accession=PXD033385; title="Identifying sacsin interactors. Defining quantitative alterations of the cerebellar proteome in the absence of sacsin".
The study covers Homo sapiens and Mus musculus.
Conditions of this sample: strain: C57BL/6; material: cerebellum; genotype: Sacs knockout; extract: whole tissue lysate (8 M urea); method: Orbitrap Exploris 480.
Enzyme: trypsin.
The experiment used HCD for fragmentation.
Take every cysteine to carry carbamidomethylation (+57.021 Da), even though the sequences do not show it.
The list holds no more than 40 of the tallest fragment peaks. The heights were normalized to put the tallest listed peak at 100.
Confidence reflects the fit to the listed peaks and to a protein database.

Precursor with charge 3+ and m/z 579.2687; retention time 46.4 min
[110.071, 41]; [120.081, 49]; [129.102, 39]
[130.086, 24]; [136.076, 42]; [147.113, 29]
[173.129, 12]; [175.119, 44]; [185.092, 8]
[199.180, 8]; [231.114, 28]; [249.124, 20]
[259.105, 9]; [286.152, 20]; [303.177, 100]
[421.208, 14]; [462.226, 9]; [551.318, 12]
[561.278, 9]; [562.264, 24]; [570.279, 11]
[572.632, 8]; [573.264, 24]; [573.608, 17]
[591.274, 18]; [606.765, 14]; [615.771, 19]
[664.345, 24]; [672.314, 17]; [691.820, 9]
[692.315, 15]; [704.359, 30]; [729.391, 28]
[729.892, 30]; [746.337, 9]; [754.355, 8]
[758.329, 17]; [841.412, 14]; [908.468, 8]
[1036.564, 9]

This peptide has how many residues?
14 residues.

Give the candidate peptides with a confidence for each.
QTYLEEMHLEDATR
Match probability: 99%

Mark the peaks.
175.119 is y1, 462.226 is y4, 591.274 is y5, 704.359 is y6, 841.412 is y7, 421.208 is y7^2, 615.771 is y10^2, 672.314 is y11^2, 573.264 is b9^2, 606.765 is y10-18^2, 746.337 is b6-18, 110.071 is imm H, 136.076 is imm Y